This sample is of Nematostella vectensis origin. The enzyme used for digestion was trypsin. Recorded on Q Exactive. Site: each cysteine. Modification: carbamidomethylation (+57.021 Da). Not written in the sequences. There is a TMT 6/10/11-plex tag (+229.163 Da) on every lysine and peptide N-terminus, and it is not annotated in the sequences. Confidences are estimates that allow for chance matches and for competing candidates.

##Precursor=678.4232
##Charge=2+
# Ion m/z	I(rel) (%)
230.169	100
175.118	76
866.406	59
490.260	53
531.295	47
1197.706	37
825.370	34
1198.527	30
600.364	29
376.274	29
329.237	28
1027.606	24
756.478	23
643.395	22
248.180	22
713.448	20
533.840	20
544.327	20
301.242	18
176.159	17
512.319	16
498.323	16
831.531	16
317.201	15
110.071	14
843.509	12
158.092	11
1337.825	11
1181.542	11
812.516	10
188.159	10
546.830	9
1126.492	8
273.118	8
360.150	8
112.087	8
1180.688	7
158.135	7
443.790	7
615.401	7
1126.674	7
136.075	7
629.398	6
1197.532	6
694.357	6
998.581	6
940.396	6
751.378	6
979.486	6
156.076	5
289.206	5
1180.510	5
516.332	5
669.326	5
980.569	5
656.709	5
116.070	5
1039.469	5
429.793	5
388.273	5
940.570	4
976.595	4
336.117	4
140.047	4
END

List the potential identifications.
* VSQVISHK, probability 0.99

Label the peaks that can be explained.
110.07 immonium H | 230.17 tag ion | 301.24 a(1) | 329.24 b(1) | 376.27 y(1) | 388.27 a(2) | 516.33 a(3) | 544.33 b(3) | 600.36 y(3) | 615.40 a(4) | 643.40 b(4) | 713.45 y(4) | 756.48 b(5) | 812.52 y(5) | 843.51 b(6) | 940.57 y(6) | 980.57 b(7) | 1027.61 y(7)

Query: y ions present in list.
y1, y3, y4, y5, y6 and y7.

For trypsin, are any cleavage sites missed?
Missed sites: 0.